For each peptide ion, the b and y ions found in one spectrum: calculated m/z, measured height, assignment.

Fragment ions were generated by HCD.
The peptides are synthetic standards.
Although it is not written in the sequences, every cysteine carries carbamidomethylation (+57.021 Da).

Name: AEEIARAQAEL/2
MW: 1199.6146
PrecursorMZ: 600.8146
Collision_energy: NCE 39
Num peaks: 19
132.102 23 y1
201.087 100 b2
261.145 2 y2
330.130 29 b3
332.182 2 y3
379.711 2 y7(2+)
435.227 3 b8(2+)
443.214 3 b4
514.251 2 b5
670.352 15 b6
687.378 9 y6
741.389 11 b7
758.416 43 y7
869.448 31 b8
871.500 27 y8
940.485 11 b9
1000.542 36 y9
1069.527 9 b10
1129.585 2 y10

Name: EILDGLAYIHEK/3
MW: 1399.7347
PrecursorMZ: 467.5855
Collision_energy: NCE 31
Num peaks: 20
147.113 7 y1
207.111 7 y3(2+)
243.134 10 b2
263.653 1 y4(2+)
276.155 13 y2
345.184 6 y5(2+)
380.703 20 y6(2+)
413.214 59 y3
437.245 9 y7(2+)
465.756 21 y8(2+)
523.269 24 y9(2+)
526.298 40 y4
528.266 4 b5
579.811 8 y10(2+)
641.350 1 b6
689.362 64 y5
760.399 100 y6
873.483 5 y7
930.504 16 y8
1045.531 12 y9

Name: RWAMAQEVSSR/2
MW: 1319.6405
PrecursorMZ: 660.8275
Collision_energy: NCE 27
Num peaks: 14
175.119 46 y1
262.151 8 y2
437.205 15 b7(2+)
448.251 77 y4
545.265 8 b4
616.302 15 b5
744.361 15 b6
776.390 15 y7
873.404 85 b7
972.472 31 b8
978.467 31 y9
1059.504 23 b9
1146.536 23 b10
1164.547 100 y10

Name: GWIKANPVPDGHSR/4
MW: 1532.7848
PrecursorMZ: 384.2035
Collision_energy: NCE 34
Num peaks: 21
175.119 27 y1
200.109 7 y3(2+)
228.619 15 y4(2+)
244.108 46 b2
262.151 18 y2
286.133 7 y5(2+)
288.816 1 y8(3+)
334.659 85 y6(2+)
357.192 6 b3
384.193 3 y7(2+)
399.210 8 y3
432.720 2 y8(2+)
456.231 88 y4
485.287 2 b4
556.324 8 b5
571.258 53 y5
589.307 2 y11(2+)
668.311 100 y6
670.367 33 b6
767.379 2 y7
864.432 5 y8

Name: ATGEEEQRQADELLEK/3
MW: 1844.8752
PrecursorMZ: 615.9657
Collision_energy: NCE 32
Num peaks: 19
147.113 17 y1
173.092 23 b2
276.155 17 y2
359.156 2 b4
389.239 11 y3
502.324 7 y4
551.299 5 y9(2+)
615.328 12 y10(2+)
631.366 11 y5
679.849 14 y11(2+)
729.329 3 b13(2+)
744.370 27 y12(2+)
746.393 6 y6
808.892 13 y13(2+)
817.430 3 y7
837.402 100 y14(2+)
887.926 15 y15(2+)
945.489 1 y8
1100.497 1 b10